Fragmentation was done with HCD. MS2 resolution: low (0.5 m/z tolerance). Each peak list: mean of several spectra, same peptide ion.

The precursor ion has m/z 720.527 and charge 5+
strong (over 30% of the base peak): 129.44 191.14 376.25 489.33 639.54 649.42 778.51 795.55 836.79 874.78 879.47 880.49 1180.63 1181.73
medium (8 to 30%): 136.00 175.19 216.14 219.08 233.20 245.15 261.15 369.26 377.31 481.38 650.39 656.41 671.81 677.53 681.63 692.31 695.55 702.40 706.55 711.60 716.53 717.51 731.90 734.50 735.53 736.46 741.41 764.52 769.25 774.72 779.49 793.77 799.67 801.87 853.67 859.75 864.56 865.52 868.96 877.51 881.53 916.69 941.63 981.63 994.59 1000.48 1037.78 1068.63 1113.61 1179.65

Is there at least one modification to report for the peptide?
Yes. On the peptide: oxidation on M20 and carbamidomethylation on C28.

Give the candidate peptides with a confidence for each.
AFFDVHDQEGSHPGGIHLEM(+15.99)TGQNVTEC(+57.02)IGGSR (0.99)

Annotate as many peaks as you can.
y_1 at 175.19, a_2 at 191.14, b_2 at 219.08, y_2-NH3 or y_5++ at 245.15, y_4 at 376.25, y_4 iso1 at 377.31, y_5 at 489.33, y_12++ at 639.54, y_6 at 649.42, y_6 iso1 at 650.39, y_20+++ at 711.60, b_13++ at 734.50, y_7 at 778.51, y_7 iso1 at 779.49, y_8 at 879.47, y_8 iso1 at 880.49, b_17++ at 916.69, b_19++ or b_28+++ at 1037.78

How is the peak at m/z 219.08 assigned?
m/z 219.08 represents b_2, namely the first 2 residues (AF), charge 1+.

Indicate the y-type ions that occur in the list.
y1, y4, y5, y6, y7, y8, y12 and y20.